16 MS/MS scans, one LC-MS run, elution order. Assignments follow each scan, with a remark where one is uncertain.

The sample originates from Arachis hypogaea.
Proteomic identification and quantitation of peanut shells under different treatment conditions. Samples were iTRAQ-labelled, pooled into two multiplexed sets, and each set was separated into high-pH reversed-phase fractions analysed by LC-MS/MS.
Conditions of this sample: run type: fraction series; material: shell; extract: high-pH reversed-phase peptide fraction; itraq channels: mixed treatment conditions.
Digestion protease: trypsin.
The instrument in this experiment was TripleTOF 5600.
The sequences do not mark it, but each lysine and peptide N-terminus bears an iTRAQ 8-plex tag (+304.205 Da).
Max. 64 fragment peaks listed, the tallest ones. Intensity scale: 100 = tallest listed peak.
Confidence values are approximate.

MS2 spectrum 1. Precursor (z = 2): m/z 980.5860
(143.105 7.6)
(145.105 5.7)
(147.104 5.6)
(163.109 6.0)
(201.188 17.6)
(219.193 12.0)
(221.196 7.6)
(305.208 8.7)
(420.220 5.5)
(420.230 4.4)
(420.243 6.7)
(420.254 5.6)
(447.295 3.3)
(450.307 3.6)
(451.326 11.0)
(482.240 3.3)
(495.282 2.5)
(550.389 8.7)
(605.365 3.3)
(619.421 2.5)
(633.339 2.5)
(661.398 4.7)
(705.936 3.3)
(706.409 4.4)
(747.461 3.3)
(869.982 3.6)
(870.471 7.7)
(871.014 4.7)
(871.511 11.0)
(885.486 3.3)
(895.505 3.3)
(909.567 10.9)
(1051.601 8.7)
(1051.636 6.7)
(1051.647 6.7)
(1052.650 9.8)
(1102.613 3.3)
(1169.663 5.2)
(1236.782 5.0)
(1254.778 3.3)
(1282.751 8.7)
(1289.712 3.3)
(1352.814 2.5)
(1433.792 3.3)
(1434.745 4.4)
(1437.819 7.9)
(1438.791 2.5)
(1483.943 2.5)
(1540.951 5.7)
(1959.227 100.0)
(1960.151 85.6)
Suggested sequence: DGKPYIQVK, probability 90%
Assigned peaks: 420.243 [b1]; 451.326 [y1]; 550.389 [y2]; 909.567 [b3]; 1051.647 [y6]; 1169.663 [b5]; 1282.751 [b6]; 1483.943 [y7]; 1540.951 [y8]

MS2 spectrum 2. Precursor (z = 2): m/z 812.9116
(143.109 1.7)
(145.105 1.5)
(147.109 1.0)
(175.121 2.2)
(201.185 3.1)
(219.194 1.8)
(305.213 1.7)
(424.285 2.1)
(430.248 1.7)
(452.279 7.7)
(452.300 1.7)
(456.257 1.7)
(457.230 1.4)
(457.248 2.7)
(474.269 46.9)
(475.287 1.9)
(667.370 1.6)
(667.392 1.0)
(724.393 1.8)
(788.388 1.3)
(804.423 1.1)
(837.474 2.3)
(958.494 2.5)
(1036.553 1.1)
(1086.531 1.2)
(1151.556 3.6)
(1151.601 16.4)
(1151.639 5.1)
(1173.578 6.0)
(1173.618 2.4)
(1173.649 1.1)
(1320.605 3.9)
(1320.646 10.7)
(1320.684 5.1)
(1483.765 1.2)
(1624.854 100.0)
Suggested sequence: FSQGLAQDPTTR, probability 99%
Assigned peaks: 175.121 [y1]; 305.213 [intact tag]; 424.285 [a1]; 452.279 [b1]; 456.257 [y4-H2O]; 457.248 [y4-NH3]; 474.269 [y4]; 667.370 [b3]; 724.393 [b4]; 788.388 [y7]; 804.423 [precursor-NH3++]; 837.474 [b5]; 958.494 [y9]; 1036.553 [b7]; 1151.601 [b8]; 1173.578 [y11]; 1624.854 [precursor]

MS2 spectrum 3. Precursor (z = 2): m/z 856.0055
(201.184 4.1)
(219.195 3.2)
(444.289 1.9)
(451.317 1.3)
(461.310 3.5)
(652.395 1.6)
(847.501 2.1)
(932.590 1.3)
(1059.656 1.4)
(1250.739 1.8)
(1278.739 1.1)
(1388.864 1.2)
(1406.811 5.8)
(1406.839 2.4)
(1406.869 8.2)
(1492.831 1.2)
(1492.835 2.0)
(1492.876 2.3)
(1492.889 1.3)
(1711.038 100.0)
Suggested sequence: RPFAAIVGGSK, probability 90%
Assigned peaks: 451.317 [y1]; 461.310 [b1]; 652.395 [y4]; 847.501 [b5]; 1059.656 [b7]; 1250.739 [y10]; 1711.038 [precursor]

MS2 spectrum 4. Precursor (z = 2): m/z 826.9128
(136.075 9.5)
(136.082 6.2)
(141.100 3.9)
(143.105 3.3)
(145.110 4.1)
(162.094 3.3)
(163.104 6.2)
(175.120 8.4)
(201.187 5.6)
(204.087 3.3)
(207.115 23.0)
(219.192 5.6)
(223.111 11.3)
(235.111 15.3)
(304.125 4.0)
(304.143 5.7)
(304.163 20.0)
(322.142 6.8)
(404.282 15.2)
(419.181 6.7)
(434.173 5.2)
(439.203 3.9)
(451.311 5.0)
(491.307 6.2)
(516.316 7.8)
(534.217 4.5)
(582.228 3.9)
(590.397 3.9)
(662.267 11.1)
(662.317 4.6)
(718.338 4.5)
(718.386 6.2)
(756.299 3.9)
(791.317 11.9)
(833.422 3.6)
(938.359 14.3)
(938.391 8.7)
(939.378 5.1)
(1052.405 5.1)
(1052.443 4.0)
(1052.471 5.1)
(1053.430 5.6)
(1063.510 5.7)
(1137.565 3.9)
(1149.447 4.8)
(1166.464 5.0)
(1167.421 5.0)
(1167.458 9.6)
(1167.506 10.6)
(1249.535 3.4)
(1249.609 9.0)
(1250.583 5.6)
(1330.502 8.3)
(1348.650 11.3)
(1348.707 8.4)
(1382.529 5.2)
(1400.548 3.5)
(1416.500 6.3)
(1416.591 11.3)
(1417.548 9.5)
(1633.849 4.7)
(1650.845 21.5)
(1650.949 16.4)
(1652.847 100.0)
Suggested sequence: VSVTEDSDELVR, probability 90%
Assigned peaks: 175.120 [y1]; 404.282 [b1]; 491.307 [b2]; 516.316 [y4]; 718.386 [y6]; 1063.510 [y9]; 1137.565 [b8]; 1249.609 [y11]

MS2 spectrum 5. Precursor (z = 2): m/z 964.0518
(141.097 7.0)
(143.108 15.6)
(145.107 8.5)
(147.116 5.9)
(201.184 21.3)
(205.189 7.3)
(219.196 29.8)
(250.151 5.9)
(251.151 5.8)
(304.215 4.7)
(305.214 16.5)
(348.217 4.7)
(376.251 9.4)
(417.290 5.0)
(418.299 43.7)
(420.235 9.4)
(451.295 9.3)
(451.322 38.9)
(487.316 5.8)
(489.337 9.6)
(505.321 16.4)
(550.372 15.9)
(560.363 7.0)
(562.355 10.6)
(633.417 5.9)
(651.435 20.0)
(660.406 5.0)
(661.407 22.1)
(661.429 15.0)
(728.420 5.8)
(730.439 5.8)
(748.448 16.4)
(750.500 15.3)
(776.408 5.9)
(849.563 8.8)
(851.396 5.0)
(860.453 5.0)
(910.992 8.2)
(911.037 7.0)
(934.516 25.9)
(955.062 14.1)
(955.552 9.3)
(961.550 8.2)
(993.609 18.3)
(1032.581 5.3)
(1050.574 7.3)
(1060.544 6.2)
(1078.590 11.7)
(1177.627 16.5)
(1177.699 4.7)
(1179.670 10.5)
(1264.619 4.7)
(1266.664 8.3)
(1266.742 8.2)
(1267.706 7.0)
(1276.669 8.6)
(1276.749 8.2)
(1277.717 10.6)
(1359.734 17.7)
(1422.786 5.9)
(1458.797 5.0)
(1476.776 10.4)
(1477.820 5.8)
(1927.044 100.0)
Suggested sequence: ISGVSGEGSVVTVK, probability 99%
Assigned peaks: 305.214 [intact tag]; 418.299 [b1]; 451.322 [y1]; 487.316 [b2-H2O]; 505.321 [b2]; 562.355 [b3]; 633.417 [y3-H2O]; 651.435 [y3]; 661.429 [b4]; 730.439 [b5-H2O]; 748.448 [b5]; 750.500 [y4]; 849.563 [y5]; 934.516 [b7]; 955.062 [precursor-H2O++]; 955.552 [precursor-NH3++]; 993.609 [y7]; 1060.544 [b9-H2O]; 1177.627 [b10]; 1179.670 [y9]; 1266.742 [y10]; 1359.734 [b12-H2O]; 1422.786 [y12]; 1458.797 [b13-H2O]

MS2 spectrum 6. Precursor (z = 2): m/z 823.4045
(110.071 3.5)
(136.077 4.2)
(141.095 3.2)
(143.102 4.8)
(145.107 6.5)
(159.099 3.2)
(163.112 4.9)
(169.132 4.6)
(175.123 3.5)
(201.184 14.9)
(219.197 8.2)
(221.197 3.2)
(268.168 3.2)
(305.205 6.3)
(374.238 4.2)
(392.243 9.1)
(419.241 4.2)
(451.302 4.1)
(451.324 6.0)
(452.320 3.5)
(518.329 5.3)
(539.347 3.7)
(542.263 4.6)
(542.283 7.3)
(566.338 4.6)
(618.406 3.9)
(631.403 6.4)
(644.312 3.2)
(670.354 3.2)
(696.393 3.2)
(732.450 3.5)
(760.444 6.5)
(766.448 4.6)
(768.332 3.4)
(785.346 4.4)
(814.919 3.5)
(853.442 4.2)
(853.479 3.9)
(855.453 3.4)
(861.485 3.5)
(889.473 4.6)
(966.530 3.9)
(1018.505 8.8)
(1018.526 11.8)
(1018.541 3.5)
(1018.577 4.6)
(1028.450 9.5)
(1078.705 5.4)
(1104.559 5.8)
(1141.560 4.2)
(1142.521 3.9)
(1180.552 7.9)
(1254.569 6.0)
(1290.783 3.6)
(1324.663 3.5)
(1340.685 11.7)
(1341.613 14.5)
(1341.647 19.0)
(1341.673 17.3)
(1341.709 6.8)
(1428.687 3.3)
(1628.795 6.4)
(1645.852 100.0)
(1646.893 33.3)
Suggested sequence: SLLNENEYGFR, probability 90%
Assigned peaks: 136.077 [immonium Y]; 392.243 [b1]; 542.263 [y4]; 618.406 [b3]; 732.450 [b4]; 768.332 [y6-NH3]; 785.346 [y6]; 814.919 [precursor-NH3++]; 861.485 [b5]; 1028.450 [y8]; 1104.559 [b7]; 1324.663 [b9]

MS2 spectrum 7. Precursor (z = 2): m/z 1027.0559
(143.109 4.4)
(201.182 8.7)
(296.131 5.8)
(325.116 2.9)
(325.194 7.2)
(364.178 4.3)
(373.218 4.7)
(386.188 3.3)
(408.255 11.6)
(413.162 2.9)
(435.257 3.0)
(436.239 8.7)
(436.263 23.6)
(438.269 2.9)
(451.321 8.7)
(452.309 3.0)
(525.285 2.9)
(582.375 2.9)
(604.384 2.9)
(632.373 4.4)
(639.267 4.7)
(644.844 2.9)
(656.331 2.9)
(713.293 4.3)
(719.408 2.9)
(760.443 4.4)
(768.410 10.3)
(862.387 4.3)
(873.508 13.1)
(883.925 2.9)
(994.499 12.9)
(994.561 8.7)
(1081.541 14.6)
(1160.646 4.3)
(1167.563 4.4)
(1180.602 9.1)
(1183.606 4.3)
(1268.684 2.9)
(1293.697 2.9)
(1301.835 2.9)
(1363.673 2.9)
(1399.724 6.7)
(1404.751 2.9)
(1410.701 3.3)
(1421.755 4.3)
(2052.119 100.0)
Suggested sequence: MPVQLVSPEGEMK, probability 99%
Assigned peaks: 408.255 [a1]; 413.162 [int(PEGE)]; 438.269 [int(PVQL)]; 451.321 [y1]; 604.384 [a3]; 632.373 [b3]; 760.443 [b4]; 768.410 [y4]; 873.508 [b5]; 994.499 [y6]; 1081.541 [y7]; 1180.602 [y8]; 1268.684 [b9-NH3]; 1293.697 [y9]; 1404.751 [y10-NH3]; 1421.755 [y10]

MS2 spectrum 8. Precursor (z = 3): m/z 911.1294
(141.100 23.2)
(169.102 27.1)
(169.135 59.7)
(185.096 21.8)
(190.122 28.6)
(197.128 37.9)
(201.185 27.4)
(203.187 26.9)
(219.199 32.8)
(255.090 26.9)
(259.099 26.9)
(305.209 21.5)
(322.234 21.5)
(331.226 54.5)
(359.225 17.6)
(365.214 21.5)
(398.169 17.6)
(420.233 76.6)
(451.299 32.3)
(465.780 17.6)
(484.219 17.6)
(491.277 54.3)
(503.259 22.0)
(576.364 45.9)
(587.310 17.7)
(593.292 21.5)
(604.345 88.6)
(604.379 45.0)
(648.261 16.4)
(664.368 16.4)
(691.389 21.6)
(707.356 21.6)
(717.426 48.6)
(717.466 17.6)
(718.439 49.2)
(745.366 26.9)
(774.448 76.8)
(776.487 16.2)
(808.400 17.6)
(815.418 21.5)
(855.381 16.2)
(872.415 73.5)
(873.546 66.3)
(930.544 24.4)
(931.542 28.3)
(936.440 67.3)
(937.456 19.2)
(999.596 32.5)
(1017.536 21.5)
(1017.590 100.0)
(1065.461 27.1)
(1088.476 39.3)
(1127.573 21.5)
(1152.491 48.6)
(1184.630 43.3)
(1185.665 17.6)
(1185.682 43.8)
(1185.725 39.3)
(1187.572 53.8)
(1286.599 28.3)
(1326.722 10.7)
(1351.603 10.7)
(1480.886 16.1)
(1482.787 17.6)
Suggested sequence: DAILGVGSPAPVVVSEGANTM[Oxidation]DVGR, probability 90%
Assigned peaks: 420.233 [b1]; 491.277 [b2]; 576.364 [a3]; 873.546 [b6]; 930.544 [b7]; 931.542 [b7 M+1]; 999.596 [b8-H2O]; 1017.590 [b8]; 1065.461 [y10]; 1152.491 [y11]; 1185.682 [b10]; 1187.572 [y12-CH4SO]; 1480.886 [b13]

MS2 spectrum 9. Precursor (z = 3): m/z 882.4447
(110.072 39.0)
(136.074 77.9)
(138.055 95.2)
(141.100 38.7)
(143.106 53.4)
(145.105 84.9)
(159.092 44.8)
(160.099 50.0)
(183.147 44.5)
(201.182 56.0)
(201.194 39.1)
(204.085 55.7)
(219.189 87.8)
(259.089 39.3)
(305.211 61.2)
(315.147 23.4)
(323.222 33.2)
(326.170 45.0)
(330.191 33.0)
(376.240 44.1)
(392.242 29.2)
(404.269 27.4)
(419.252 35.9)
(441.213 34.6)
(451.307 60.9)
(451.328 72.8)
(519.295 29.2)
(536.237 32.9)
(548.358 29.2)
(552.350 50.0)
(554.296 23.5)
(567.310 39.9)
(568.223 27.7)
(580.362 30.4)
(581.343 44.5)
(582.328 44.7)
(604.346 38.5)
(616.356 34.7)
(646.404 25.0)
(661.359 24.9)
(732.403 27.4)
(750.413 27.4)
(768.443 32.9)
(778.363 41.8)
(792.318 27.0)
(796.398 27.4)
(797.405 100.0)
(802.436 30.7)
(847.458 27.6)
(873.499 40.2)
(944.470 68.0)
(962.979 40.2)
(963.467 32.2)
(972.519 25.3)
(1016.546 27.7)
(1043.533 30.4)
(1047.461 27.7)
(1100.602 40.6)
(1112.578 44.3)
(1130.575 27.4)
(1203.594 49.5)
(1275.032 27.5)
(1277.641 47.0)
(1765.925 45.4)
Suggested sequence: NYSQFVSFPIYTWQEK, probability 99%
Assigned peaks: 136.074 [immonium Y]; 159.092 [immonium W]; 305.211 [intact tag]; 419.252 [b1]; 451.307 [y1]; 580.362 [y2]; 582.328 [b2]; 797.405 [b4]; 944.470 [b5]; 1043.533 [b6]; 1112.578 [b7-H2O]; 1130.575 [b7]; 1277.641 [b8]

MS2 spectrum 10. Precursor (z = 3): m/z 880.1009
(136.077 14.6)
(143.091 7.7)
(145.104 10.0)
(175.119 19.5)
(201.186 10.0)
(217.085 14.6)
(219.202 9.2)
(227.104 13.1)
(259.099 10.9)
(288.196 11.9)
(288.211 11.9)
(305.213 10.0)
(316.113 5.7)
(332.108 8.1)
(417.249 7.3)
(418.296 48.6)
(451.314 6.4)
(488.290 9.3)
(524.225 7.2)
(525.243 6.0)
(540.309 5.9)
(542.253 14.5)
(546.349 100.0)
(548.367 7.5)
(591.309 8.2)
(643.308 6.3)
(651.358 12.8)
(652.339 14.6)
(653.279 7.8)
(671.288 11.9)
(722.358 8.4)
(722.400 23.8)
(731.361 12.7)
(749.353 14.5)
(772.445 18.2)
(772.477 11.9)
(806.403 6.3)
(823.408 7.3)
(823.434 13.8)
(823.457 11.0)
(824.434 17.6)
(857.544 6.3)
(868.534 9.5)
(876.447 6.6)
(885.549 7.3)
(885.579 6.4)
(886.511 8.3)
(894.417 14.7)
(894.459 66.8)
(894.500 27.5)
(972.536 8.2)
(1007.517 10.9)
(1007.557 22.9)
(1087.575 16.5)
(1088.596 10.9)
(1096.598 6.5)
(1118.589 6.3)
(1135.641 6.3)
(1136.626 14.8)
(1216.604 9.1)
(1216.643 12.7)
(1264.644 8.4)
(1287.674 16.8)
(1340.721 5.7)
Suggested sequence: IQPELSDEASEQIATAYAELR, probability 99%
Assigned peaks: 136.077 [immonium Y]; 175.119 [y1]; 227.104 [int(PE)]; 305.213 [intact tag]; 316.113 [int(DEA)]; 332.108 [int(SDE)]; 417.249 [y3]; 418.296 [b1]; 488.290 [y4]; 546.349 [b2]; 651.358 [y5]; 671.288 [int(PELSDE)]; 772.445 [b4]; 806.403 [y7-NH3]; 823.434 [y7]; 857.544 [a5]; 876.447 [y8-H2O]; 885.549 [b5]; 894.459 [y8]; 1007.557 [y9]; 1087.575 [b7]; 1118.589 [y10-NH3]; 1216.643 [b8]; 1264.644 [y11]; 1287.674 [b9]

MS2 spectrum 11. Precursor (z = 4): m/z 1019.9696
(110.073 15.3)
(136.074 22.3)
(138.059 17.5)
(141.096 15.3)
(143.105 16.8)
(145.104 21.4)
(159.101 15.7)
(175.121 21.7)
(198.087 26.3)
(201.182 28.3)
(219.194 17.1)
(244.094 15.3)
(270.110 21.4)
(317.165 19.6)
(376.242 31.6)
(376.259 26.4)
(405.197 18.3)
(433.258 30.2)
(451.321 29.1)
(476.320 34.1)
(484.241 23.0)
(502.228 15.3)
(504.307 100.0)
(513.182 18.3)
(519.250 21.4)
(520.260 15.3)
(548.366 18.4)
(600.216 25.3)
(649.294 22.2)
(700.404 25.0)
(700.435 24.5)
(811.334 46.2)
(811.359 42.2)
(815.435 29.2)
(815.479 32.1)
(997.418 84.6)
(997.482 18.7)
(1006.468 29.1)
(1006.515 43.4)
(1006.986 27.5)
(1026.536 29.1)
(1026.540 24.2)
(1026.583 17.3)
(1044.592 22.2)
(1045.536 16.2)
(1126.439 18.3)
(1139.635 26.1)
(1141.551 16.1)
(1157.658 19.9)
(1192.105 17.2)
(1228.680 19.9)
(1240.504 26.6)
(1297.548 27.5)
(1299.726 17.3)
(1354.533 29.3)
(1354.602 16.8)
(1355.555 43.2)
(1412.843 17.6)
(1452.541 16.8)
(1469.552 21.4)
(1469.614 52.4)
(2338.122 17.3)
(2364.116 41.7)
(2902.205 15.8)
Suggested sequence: AGAPVDQTIAALSDHMEPGDTIIDGGNEWYENTER, probability 90%
Assigned peaks: 110.073 [immonium H]; 136.074 [immonium Y]; 175.121 [y1]; 244.094 [int(DQ)]; 270.110 [int(PGD)]; 376.242 [b1]; 476.320 [a3]; 484.241 [int(PGDTI)]; 502.228 [y4-NH3]; 504.307 [b3]; 519.250 [y4]; 700.435 [b5]; 811.359 [y6]; 997.418 [y7]; 997.482 [b17-H2O++]; 1006.515 [b17++]; 1026.540 [b8-H2O]; 1139.635 [b9-H2O]; 1157.658 [b9]; 1228.680 [b10]; 1240.504 [y9]; 1297.548 [y10]; 1299.726 [b11]; 1452.541 [y12-NH3]; 1469.614 [y12]; 2364.116 [b21-H2O]; 2902.205 [y26-H2O]

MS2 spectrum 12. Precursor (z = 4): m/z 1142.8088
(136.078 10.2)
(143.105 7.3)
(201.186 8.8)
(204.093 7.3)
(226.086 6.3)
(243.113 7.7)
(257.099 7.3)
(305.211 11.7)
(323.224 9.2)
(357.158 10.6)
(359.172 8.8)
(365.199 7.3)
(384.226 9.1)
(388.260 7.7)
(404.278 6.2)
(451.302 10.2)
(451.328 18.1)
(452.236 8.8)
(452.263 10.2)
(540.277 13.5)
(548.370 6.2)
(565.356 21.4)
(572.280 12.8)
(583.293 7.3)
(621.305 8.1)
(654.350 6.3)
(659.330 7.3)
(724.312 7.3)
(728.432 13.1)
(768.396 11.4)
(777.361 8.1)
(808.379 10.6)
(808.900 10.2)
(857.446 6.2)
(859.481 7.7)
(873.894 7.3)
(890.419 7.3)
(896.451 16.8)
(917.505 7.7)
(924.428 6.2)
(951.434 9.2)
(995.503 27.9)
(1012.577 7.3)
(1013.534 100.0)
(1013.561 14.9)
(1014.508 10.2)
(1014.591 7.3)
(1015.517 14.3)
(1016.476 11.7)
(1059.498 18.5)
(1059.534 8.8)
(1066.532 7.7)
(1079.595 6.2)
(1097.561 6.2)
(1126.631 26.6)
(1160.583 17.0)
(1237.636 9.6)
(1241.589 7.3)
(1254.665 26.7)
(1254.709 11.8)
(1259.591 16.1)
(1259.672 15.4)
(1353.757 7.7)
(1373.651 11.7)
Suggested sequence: M[Oxidation]GGTTQYTVNNQMVNATLMNIADNPTNVQLPGMYNK, probability 90%
Assigned peaks: 136.078 [immonium Y]; 305.211 [intact tag]; 451.328 [y1]; 540.277 [int(PTNVQ)]; 565.356 [y2]; 728.432 [y3]; 768.396 [b5]; 859.481 [y4]; 896.451 [b6]; 1013.534 [y6]; 1059.498 [b7]; 1126.631 [y7]; 1160.583 [b8]; 1237.636 [y8-NH3]; 1241.589 [b9-H2O]; 1254.665 [y8]; 1353.757 [y9]; 1373.651 [b10]

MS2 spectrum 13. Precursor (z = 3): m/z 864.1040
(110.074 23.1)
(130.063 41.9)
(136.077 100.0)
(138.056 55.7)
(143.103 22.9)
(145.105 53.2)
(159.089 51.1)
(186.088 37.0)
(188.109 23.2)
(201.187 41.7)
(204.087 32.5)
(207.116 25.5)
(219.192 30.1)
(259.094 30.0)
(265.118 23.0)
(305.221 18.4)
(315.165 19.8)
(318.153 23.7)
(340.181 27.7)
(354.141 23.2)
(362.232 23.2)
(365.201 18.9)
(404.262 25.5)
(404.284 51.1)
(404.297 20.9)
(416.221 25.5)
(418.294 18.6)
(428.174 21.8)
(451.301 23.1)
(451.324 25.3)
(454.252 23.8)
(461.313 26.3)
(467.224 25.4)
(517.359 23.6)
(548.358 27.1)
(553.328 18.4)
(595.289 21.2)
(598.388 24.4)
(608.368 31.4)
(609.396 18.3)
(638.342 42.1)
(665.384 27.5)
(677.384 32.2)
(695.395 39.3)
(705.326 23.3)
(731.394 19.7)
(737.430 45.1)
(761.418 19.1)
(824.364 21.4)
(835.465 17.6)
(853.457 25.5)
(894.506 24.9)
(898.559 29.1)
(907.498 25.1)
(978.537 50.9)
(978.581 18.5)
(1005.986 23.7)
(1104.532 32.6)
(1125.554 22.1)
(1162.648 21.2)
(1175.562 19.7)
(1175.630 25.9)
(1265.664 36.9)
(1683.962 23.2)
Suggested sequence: GFEVIGALAYGAGADAQAAVHAAR, probability 90%
Assigned peaks: 110.074 [immonium H]; 136.077 [immonium Y]; 362.232 [b1]; 454.252 [y4]; 553.328 [y5]; 638.342 [b3]; 695.395 [y7]; 894.506 [y9]; 978.537 [b7]

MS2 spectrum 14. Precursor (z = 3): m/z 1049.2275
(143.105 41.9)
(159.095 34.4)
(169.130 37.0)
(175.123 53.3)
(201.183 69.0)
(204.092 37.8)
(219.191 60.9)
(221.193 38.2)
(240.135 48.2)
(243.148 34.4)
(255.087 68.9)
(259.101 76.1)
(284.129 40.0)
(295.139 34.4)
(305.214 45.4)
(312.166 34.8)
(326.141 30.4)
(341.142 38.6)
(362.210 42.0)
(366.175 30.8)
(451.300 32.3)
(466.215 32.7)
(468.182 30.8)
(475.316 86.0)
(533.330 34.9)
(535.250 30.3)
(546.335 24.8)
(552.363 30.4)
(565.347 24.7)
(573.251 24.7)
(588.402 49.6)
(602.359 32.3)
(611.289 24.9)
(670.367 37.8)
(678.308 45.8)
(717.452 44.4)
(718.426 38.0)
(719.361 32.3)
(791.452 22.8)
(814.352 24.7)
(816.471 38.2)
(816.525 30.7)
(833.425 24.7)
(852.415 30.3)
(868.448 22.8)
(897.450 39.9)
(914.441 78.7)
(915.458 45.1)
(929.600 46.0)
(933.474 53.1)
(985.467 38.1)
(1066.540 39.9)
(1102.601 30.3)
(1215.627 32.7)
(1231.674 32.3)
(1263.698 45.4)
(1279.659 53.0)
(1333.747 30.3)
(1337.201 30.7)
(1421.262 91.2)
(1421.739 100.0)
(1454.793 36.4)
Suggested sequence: GLLEVLSSASEYAQLPIRPGEEEVVR, probability 60%
Assigned peaks: 305.214 [intact tag]; 475.316 [b2]; 588.402 [b3]; 717.452 [b4]; 816.525 [b5]; 914.441 [y8]; 929.600 [b6]; 1279.659 [y23++]

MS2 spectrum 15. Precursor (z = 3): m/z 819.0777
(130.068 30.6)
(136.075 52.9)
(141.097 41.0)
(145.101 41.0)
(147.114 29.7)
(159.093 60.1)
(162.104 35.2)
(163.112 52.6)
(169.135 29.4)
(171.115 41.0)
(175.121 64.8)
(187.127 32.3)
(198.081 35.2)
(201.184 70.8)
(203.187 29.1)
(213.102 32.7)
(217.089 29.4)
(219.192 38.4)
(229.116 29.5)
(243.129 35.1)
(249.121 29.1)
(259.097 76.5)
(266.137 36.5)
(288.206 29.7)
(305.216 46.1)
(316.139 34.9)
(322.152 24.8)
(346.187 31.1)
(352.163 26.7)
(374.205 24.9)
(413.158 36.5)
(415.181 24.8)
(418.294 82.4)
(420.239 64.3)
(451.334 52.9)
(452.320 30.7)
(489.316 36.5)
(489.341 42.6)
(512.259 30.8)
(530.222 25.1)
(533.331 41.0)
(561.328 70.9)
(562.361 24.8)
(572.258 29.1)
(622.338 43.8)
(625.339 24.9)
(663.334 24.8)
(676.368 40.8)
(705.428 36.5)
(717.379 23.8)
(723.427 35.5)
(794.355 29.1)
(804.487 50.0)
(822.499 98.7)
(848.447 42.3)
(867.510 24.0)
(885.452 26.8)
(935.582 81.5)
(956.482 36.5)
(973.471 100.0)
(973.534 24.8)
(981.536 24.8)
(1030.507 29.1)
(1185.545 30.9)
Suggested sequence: LAFSVIWEMTPEADIVSSR, probability 99%
Assigned peaks: 159.093 [immonium W]; 175.121 [y1]; 374.205 [y7++]; 418.294 [b1]; 489.341 [b2]; 561.328 [y5]; 676.368 [y6]; 705.428 [b4-H2O]; 723.427 [b4]; 804.487 [b5-H2O]; 822.499 [b5]; 935.582 [b6]; 956.482 [y9-NH3]

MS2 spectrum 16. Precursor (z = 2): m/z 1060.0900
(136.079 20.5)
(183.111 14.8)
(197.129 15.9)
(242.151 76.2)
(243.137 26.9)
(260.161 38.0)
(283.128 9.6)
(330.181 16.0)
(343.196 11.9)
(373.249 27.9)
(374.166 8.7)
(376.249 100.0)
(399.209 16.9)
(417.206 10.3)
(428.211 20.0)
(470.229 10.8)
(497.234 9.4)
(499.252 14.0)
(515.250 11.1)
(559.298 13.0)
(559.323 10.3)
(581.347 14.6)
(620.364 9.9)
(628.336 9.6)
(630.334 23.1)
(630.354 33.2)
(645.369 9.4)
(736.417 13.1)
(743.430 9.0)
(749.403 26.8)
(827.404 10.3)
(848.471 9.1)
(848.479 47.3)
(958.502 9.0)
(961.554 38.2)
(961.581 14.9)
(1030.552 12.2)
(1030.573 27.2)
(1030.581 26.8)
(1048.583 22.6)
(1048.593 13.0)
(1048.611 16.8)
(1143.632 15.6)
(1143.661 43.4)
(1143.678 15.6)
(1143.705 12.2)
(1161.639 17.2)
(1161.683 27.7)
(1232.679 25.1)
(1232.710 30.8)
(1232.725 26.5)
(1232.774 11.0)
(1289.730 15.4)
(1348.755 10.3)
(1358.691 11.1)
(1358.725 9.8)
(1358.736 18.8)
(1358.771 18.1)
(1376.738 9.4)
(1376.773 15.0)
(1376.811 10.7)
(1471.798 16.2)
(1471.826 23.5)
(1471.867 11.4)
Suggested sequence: APFEVLSLAGSIANALQI as its M+1 isotope, probability 90%
Assigned peaks: 242.151 [y2-H2O]; 243.137 [y2-NH3]; 260.161 [y2]; 373.249 [y3]; 376.249 [b1]; 620.364 [b3]; 749.403 [b4]; 848.479 [b5]; 961.554 [b6]; 1030.581 [b7-H2O]; 1048.593 [b7]; 1143.678 [b8-H2O]; 1161.683 [b8]; 1232.725 [b9]; 1289.730 [b10]; 1358.771 [b11-H2O]; 1376.773 [b11]; 1471.826 [b12-H2O]